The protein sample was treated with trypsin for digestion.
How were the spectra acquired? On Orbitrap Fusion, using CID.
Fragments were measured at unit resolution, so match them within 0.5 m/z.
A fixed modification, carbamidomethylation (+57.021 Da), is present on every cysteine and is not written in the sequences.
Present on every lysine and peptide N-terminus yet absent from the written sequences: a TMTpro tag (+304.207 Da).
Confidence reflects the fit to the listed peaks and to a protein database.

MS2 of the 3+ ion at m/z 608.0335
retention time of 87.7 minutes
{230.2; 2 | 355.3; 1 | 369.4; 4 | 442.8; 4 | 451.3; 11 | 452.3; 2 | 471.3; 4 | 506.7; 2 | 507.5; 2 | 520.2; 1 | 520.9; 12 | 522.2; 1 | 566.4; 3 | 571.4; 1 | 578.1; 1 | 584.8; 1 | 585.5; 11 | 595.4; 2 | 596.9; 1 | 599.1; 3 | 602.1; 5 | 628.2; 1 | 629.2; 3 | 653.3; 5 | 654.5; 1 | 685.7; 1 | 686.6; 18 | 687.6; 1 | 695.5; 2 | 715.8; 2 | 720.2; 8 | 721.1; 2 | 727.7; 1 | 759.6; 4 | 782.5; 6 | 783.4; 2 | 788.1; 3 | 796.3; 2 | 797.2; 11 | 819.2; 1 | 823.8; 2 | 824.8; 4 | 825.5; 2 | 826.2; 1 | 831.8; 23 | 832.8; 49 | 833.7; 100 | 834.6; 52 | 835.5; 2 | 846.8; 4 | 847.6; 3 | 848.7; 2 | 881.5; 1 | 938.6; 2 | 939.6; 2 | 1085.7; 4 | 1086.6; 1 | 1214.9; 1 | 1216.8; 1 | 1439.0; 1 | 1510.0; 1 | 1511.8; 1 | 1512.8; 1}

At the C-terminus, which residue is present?
Lysine, written K.

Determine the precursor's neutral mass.
Neutral mass = 3 × (m/z − 1.00728) = 1821.079 Da.

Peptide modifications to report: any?
No, there is none to report.

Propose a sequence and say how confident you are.
KFGVESDK, probability 0.99

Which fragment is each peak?
b7^2: 686.6
b4^2: 520.9
b5^2: 585.5
y1: 451.3
y4: 782.5
precursor-H2O^3: 602.1
y3: 653.3
b1^2: 369.4
b2^2: 442.8
y7: 1085.7
b3^2: 471.3
b6^2: 629.2
y2: 566.4
y1 isotope: 452.3
y6: 938.6
y4 isotope: 783.4
y3 isotope: 654.5
y7 isotope: 1086.6

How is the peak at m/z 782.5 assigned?
Ion: y4. m/z: 782.5. Corresponds to the last 4 residues (ESDK), charge 1+.

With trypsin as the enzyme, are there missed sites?
1, after K1.

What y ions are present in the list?
y1, y2, y3, y4, y6 and y7.

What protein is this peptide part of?
Pericentriolar material 1 protein (PCM1, Q15154), residues 51 to 58.